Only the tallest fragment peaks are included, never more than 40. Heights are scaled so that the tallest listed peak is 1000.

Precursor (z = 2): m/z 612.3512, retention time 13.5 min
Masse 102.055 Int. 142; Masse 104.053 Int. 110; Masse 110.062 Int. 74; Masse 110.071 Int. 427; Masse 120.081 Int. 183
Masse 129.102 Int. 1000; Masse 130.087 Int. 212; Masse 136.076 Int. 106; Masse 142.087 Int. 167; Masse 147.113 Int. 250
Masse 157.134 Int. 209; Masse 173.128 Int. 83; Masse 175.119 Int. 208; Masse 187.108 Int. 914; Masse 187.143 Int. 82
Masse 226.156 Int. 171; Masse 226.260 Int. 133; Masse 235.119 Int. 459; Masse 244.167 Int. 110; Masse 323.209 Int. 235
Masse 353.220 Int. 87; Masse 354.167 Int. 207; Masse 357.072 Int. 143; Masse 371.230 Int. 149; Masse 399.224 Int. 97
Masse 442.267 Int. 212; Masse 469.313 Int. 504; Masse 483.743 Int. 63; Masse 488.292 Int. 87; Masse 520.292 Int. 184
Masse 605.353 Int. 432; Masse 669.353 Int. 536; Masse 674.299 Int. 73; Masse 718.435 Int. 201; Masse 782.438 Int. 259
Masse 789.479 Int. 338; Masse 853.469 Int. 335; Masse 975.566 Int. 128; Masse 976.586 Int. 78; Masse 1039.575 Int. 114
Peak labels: 175.119 y1 | 669.353 y5 | 782.438 y6 | 853.469 y7 | 1039.575 y8 | 520.292 y8^2 | 371.230 b3 | 442.267 b4 | 605.353 y5-CH4SO | 718.435 y6-CH4SO | 789.479 y7-CH4SO | 488.292 y8-CH4SO^2 | 353.220 b3-H2O | 157.134 a2 | 104.053 M immonium | 110.071 H immonium
Rank 1: ALK(cm)ALPM(ox)HIR
Match probability: 55%
Close rivals: ALK(cm)ALP(ox)MHIR 15%
Positional isomers that this scan does not fully resolve.
Neutral mass: 1222.688 Da

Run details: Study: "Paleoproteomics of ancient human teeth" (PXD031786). The specimen is from Homo sapiens. Sample details: material: ancient tooth. Protein digestion was performed with trypsin. Analysis was carried out on Orbitrap Exploris 480.